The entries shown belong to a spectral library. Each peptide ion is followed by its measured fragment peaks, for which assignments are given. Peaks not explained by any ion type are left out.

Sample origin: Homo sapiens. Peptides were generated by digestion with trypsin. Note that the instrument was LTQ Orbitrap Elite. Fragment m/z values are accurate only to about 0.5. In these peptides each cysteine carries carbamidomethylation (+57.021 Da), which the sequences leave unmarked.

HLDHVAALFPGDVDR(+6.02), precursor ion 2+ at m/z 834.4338
251.01|69 "b2"
296.06|15 "y2"
348.13|155 "b3-18"
366.11|128 "b3"
367.09|17 "b3 isotope"
395.19|167 "y3"
396.11|26 "y3 isotope"
475.17|33 "a4"
493.16|55 "y4-17"
503.29|82 "b4"
504.42|27 "b4 isotope"
510.22|30 "y4"
567.22|33 "y5"
574.30|115 "a5"
584.24|47 "b5-18"
602.27|413 "b5"
603.22|159 "b5 isotope"
645.27|50 "a6"
664.32|609 "y6"
665.34|157 "y6 isotope"
673.40|253 "b6"
674.36|63 "b6 isotope"
709.49|141 "y13^2"
716.36|51 "a7"
744.36|257 "b7"
745.39|75 "b7 isotope"
766.17|91 "y14^2"
811.45|632 "y7"
812.54|231 "y7 isotope"
825.62|352 "prec-18^2"
857.47|375 "b8"
858.48|138 "b8 isotope"
924.50|291 "y8"
925.52|147 "y8 isotope"
995.63|366 "y9"
996.60|193 "y9 isotope"
1004.51|476 "b9"
1005.53|297 "b9 isotope"
1066.57|1000 "y10"
1067.58|523 "y10 isotope"
1158.72|21 "b11"
1165.57|206 "y11"
1166.62|166 "y11 isotope"
1273.57|199 "b12"
1274.68|95 "b12 isotope"
1302.70|416 "y12"
1303.77|249 "y12 isotope"
1372.68|28 "b13"
1400.61|25 "y13-17"
1401.63|22 "y13-17 isotope"
1417.70|354 "y13"
1418.69|219 "y13 isotope"
1487.65|124 "b14"
1488.62|65 "b14 isotope"
How sure: very high

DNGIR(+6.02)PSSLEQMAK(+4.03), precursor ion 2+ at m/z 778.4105
353.08|26 "y3"
463.19|25 "y4-18"
464.22|40 "y4-17"
481.20|40 "y4"
562.29|67 "b5"
602.35|70 "b11^2"
610.28|20 "y5"
642.26|22 "b6-17"
721.16|1000 "y13^2"
746.16|110 "b7"
833.39|15 "b8"
897.45|21 "y8"
946.60|59 "b9"
947.56|19 "b9 isotope"
994.51|69 "y9"
995.58|40 "y9 isotope"
1075.52|139 "b10"
1076.51|55 "b10 isotope"
1203.57|81 "b11"
1204.58|57 "b11 isotope"
1334.65|79 "b12"
1335.62|46 "b12 isotope"
1405.65|106 "b13"
1406.65|59 "b13 isotope"
How sure: very high

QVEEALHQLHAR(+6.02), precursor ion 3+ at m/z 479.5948
181.09|105 "y1"
200.08|50 "a2"
210.06|48 "b2-18"
211.06|93 "b2-17"
228.22|48 "b2"
252.13|90 "y2"
384.27|486 "y6^2"
389.20|186 "y3"
395.42|264 "b7-18^2"
404.01|197 "y10^3 or b7^2"
459.45|440 "b8-18^2"
473.58|455 "prec-18^3"
540.96|463 "y9^2"
605.63|1000 "y10^2"
630.37|325 "y5"
652.40|179 "b6-18"
653.41|89 "b6-18 isotope"
654.86|117 "y11^2"
How sure: very high